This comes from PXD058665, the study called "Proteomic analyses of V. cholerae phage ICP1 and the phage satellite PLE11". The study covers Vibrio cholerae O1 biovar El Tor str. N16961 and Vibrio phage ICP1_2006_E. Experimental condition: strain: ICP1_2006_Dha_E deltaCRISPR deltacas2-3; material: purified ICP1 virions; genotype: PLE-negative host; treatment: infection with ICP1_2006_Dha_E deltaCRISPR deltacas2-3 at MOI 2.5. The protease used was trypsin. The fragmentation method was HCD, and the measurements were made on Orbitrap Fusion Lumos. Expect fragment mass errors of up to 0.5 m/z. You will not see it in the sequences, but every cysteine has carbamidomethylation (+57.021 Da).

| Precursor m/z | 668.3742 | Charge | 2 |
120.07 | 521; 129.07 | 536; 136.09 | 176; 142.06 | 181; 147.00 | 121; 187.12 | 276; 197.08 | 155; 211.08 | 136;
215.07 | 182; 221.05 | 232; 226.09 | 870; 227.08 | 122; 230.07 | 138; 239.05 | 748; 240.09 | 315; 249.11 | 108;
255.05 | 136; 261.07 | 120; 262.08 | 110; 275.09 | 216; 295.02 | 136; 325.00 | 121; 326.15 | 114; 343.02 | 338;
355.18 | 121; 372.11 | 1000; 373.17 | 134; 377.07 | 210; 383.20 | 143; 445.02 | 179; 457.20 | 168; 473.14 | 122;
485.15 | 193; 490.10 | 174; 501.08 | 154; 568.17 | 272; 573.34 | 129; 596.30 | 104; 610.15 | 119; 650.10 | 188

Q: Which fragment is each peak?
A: 147.00 y(1), 275.09 y(2), 372.11 y(3), 485.15 y(4), 215.07 b(2), 129.07 y(1)-H2O, 355.18 y(3)-NH3, 197.08 b(2)-H2O, 187.12 a(2), 120.07 imm(F), 373.17 y(3) M+1

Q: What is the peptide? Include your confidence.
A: ITFNDLFIPKQ
Estimated confidence: near certain, 99%
Next best: -

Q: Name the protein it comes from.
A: Uncharacterized protein ORF205 (ORF205, F1D1M9, Vibrio phage), residues 154 to 164.

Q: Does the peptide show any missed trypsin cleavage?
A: 1 missed: after K10.